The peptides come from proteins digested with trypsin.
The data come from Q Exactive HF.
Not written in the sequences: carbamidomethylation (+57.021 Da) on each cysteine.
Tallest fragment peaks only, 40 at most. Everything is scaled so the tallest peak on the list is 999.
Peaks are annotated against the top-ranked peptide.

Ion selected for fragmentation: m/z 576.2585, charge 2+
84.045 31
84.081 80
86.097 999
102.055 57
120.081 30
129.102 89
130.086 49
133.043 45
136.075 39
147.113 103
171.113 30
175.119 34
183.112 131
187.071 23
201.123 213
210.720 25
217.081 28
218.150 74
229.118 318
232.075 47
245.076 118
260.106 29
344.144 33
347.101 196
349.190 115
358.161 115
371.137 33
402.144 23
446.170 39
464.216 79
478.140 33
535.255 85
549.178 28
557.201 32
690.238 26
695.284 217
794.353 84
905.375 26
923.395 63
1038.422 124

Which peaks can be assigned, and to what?
84.045 imm(E-H2O)
84.081 imm(K-NH3)
86.097 imm(L/I)
102.055 imm(E)
129.102 y1-H2O
130.086 y1-NH3
133.043 imm(C(cam))
147.113 y1
187.071 internal-AD
201.123 a2
217.081 internal-DE-CO
218.150 y2
229.118 b2
232.075 internal-CA
245.076 internal-DE
260.106 internal-VC
344.144 internal-DEV
347.101 internal-CAD
349.190 y3
358.161 b3
446.170 internal-VCAD
464.216 y4
478.140 internal-CADM
535.255 y5
695.284 y6
794.353 y7
923.395 y8
1038.422 y9

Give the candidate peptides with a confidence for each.
- IDEVCADMAK	99%

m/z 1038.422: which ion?
m/z 1038.422: y9, the last 9 residues (DEVCADMAK), charge 1+.

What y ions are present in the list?
y1, y2, y3, y4, y5, y6, y7, y8 and y9.